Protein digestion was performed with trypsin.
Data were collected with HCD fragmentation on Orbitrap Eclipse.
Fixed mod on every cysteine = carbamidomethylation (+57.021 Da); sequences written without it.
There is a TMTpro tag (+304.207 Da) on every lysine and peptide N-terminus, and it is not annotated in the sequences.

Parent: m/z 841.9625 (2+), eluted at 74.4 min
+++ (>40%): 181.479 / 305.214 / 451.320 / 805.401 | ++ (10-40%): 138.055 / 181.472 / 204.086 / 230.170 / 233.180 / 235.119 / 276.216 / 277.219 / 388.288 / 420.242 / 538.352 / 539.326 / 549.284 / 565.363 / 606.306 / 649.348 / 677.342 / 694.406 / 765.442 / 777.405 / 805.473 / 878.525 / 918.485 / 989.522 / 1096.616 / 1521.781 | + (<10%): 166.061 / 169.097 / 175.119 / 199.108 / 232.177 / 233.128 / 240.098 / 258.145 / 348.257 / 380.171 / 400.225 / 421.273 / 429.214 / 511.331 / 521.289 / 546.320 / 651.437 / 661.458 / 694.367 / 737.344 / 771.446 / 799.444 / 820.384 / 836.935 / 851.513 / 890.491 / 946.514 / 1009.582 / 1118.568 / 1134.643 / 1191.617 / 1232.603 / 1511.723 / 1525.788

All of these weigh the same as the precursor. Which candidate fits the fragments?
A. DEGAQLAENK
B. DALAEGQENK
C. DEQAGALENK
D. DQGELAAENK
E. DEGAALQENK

Chosen: A (DEGAQLAENK). Totals of matched b and y ions: 15 for A, 7 for B, 12 for C, 9 for D and 11 for E.

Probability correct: 0.99
Fragment annotation:
ion	m/z
intact tag	305.214
b1	420.242
y1	451.320
a2	521.289
b2	549.284
y2	565.363
b3	606.306
a4	649.348
b4	677.342
y3	694.406
y4	765.442
a5	777.405
b5	805.401
y5	878.525
a6	890.491
b6	918.485
b7	989.522
b8	1118.568
y8	1134.643
b9	1232.603